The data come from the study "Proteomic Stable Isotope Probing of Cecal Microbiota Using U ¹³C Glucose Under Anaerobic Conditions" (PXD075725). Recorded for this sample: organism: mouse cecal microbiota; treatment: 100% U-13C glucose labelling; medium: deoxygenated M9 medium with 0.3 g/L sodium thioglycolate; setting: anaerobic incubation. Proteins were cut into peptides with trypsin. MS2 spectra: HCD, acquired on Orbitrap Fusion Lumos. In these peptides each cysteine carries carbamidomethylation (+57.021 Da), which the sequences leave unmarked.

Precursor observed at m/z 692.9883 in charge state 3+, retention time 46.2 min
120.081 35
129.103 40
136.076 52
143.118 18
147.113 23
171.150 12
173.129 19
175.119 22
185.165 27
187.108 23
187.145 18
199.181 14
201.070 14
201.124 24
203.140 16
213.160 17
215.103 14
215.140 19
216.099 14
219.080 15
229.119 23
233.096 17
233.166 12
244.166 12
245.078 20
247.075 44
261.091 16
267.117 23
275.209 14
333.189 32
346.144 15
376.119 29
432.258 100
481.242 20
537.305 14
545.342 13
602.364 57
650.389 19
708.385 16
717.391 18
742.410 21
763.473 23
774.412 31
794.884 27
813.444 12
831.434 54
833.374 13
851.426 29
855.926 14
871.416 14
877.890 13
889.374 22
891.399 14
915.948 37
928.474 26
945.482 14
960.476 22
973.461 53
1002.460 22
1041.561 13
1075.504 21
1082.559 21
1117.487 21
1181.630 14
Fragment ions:
175.119,y(1)
333.189,y(3)
432.258,y(4)
545.342,y(5)
602.364,y(6)
717.391,y(7)
774.412,y(8)
831.434,y(9)
960.476,y(10)
1075.504,y(11)
794.884,y(15) 2+
851.426,y(16) 2+
915.948,y(17) 2+
973.461,y(18) 2+
247.075,b(2)
376.119,b(3)
889.374,b(7)
1002.460,b(8)
1117.487,b(9)
219.080,a(2)
185.165,int. IV-CO
187.108,int. VS
201.124,int. ID-CO
213.160,int. IV
229.119,int. ID
245.078,int. DE
Peptide: MDEIDREIDEGGDGIVSAR
P(correct): 0.99
Alternative assignments: none
PTMs: none
Elemental formula: C83H137N25O35S
Calculated monoisotopic mass: 2075.9430 Da
Matched intensity: 54%
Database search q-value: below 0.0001
Observed mass: 2075.943 Da
Order not shown by the fragments: D5-E7, S17-A18